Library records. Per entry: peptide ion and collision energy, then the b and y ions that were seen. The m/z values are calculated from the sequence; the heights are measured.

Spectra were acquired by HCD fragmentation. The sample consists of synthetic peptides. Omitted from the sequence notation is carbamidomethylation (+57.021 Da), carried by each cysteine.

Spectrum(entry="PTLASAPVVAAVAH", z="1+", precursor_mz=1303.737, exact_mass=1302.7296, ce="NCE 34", peaks={156.077: (56, "y1"), 199.108: (26, "b2"), 227.114: (44, "y2"), 312.192: (48, "b3"), 326.182: (27, "y3"), 383.229: (100, "b4"), 397.219: (24, "y4"), 468.257: (42, "y5"), 470.261: (35, "b5"), 541.298: (90, "b6"), 567.325: (36, "y6"), 638.351: (39, "b7"), 666.393: (7, "y7"), 737.419: (39, "b8"), 763.446: (83, "y8"), 834.483: (12, "y9"), 836.488: (31, "b9"), 907.525: (31, "b10"), 921.515: (9, "y10"), 978.562: (25, "b11"), 1077.630: (9, "b12"), 1148.667: (8, "b13")})

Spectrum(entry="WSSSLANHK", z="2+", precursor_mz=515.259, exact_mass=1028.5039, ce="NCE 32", peaks={147.113: (9, "y1"), 274.119: (19, "b2"), 284.172: (24, "y2"), 335.188: (2, "y6^2"), 378.704: (9, "y7^2"), 398.215: (20, "y3"), 469.252: (30, "y4"), 582.336: (16, "y5"), 669.368: (30, "y6"), 756.400: (100, "y7"), 843.432: (93, "y8")})

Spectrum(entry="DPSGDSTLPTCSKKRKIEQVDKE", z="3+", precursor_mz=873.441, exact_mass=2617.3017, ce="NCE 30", peaks={148.060: (2, "y1"), 213.087: (29, "b2"), 276.155: (21, "y2"), 300.119: (24, "b3"), 357.140: (18, "b4"), 391.182: (10, "y3"), 472.167: (20, "b5"), 490.251: (4, "y4"), 559.199: (9, "b6"), 618.309: (4, "y5"), 660.247: (7, "b7"), 744.431: (2, "y12^2"), 747.352: (5, "y6"), 773.331: (9, "b8"), 815.896: (5, "b15^2"), 824.446: (10, "y13^2"), 874.970: (4, "y14^2"), 923.496: (100, "y15^2"), 936.486: (11, "b17^2"), 980.038: (21, "y16^2"), 988.531: (2, "y8"), 1030.562: (20, "y17^2"), 1074.078: (42, "y18^2"), 1114.571: (11, "b20^2"), 1131.592: (19, "y19^2"), 1144.632: (2, "y9"), 1160.102: (35, "y20^2"), 1172.084: (6, "b21^2"), 1203.618: (32, "y21^2")})

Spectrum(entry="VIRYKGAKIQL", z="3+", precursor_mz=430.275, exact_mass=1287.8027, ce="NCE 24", peaks={132.102: (49, "y1"), 213.160: (14, "b2"), 260.160: (9, "y2"), 266.666: (1, "b4^2"), 315.203: (4, "y6^2"), 330.713: (43, "b5^2"), 359.224: (13, "b6^2"), 369.261: (12, "b3"), 373.245: (3, "y3"), 379.250: (3, "y7^2"), 394.742: (7, "b7^2"), 458.790: (23, "b8^2"), 460.782: (3, "y8^2"), 501.340: (20, "y4"), 515.332: (40, "b9^2"), 532.324: (10, "b4"), 538.832: (67, "y9^2"), 572.377: (10, "y5"), 579.361: (87, "b10^2"), 595.374: (100, "y10^2"), 629.398: (52, "y6"), 660.419: (19, "b5"), 788.478: (2, "b7"), 916.573: (2, "b8")})

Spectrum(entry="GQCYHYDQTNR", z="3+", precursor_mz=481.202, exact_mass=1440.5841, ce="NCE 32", peaks={175.119: (49, "y1"), 186.087: (40, "b2"), 289.162: (12, "y2"), 346.118: (6, "b3"), 390.210: (33, "y3"), 398.683: (4, "y6^2"), 467.212: (98, "y7^2"), 518.268: (55, "y4"), 548.744: (20, "y8^2"), 628.759: (80, "y9^2"), 633.295: (70, "y5"), 796.358: (100, "y6"), 933.417: (39, "y7")})

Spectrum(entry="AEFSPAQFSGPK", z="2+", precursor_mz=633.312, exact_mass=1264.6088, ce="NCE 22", peaks={147.113: (1, "y1"), 201.087: (45, "b2"), 244.166: (1, "y2"), 301.187: (4, "y3"), 348.155: (25, "b3"), 388.219: (3, "y4"), 416.222: (51, "y8^2"), 435.187: (35, "b4"), 459.738: (14, "y9^2"), 532.240: (1, "b5"), 533.272: (47, "y10^2"), 535.287: (5, "y5"), 597.793: (3, "y11^2"), 603.277: (2, "b6"), 663.346: (4, "y6"), 731.336: (2, "b7"), 734.383: (5, "y7"), 831.436: (100, "y8"), 878.404: (1, "b8"), 918.468: (39, "y9"), 965.436: (1, "b9"), 1022.458: (1, "b10"), 1065.536: (28, "y10")})

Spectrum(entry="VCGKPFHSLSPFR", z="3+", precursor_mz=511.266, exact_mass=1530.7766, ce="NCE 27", peaks={175.119: (9, "y1"), 260.106: (28, "b2"), 413.705: (10, "b7^2"), 419.240: (9, "y3"), 422.227: (13, "y7^2"), 457.221: (9, "b8^2"), 506.272: (24, "y4"), 513.763: (4, "b9^2"), 544.288: (38, "y9^2"), 557.279: (4, "b10^2"), 608.335: (7, "y10^2"), 619.356: (18, "y5"), 636.846: (100, "y11^2"), 679.340: (2, "b12^2"), 689.344: (4, "b6"), 706.388: (38, "y6"), 716.861: (96, "y12^2"), 826.403: (1, "b7"), 843.447: (6, "y7"), 990.516: (2, "y8"), 1087.568: (14, "y9")})

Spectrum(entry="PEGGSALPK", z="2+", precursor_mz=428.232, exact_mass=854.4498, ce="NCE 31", peaks={147.113: (22, "y1"), 227.103: (19, "b2"), 244.166: (100, "y2"), 284.124: (5, "b3"), 341.146: (3, "b4"), 357.250: (4, "y3"), 499.215: (11, "b6"), 572.340: (3, "y6"), 612.299: (10, "b7"), 629.362: (38, "y7"), 758.404: (33, "y8")})

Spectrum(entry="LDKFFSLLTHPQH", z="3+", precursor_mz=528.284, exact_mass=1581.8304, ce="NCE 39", peaks={156.077: (88, "y1"), 191.098: (1, "y3^2"), 229.118: (6, "b2"), 259.627: (8, "y4^2"), 284.135: (9, "y2"), 310.151: (3, "y5^2"), 357.213: (3, "b3"), 366.693: (4, "y6^2"), 369.695: (1, "b6^2"), 381.188: (100, "y3"), 423.235: (4, "y7^2"), 426.237: (1, "b7^2"), 466.751: (4, "y8^2"), 504.282: (9, "b4"), 518.247: (6, "y4"), 540.285: (3, "y9^2"), 613.819: (1, "y10^2"), 619.295: (13, "y5"), 651.350: (2, "b5"), 732.379: (11, "y6"), 738.382: (4, "b6"), 845.463: (5, "y7"), 851.466: (2, "b7"), 932.495: (9, "y8"), 1079.563: (3, "y9"), 1226.632: (2, "y10")})